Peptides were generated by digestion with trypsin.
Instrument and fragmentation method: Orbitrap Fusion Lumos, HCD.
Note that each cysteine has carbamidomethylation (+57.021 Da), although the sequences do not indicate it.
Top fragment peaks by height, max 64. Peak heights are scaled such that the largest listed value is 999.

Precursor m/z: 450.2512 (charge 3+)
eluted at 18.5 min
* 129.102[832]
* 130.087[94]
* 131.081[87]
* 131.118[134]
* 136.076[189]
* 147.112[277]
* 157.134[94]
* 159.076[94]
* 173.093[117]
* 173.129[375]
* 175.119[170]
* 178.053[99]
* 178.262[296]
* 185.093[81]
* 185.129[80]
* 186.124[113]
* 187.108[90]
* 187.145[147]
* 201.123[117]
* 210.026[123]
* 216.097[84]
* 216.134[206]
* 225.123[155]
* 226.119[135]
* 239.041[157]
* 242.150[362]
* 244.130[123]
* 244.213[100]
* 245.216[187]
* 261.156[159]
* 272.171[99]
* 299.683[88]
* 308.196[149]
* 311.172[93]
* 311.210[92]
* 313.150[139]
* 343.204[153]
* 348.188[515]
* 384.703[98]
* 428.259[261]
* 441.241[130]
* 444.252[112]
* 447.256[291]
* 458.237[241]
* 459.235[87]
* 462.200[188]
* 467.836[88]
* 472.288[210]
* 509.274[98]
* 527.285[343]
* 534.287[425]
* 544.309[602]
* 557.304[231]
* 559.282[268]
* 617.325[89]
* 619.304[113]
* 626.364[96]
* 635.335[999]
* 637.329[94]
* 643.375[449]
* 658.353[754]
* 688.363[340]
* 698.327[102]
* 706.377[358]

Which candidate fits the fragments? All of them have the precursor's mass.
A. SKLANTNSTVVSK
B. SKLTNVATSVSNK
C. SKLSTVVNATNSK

B = SKLTNVATSVSNK.

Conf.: high
Identified fragments: y1 at 147.112; y2 at 261.156; y2^2 at 131.081; y3 at 348.188; y4 at 447.256; y5 at 534.287; y6 at 635.335; y7 at 706.377; b2 at 216.134; b5 at 544.309; b6 at 643.375; y1-H2O at 129.102; y1-NH3 at 130.087; y2-NH3 at 244.130; y6-H2O at 617.325; y7-H2O at 688.363; b3-H2O at 311.210; b5-NH3 at 527.285; prec-H2O^3 at 444.252; int(AT) at 173.093; int(SV) at 187.108; int(TN) at 216.097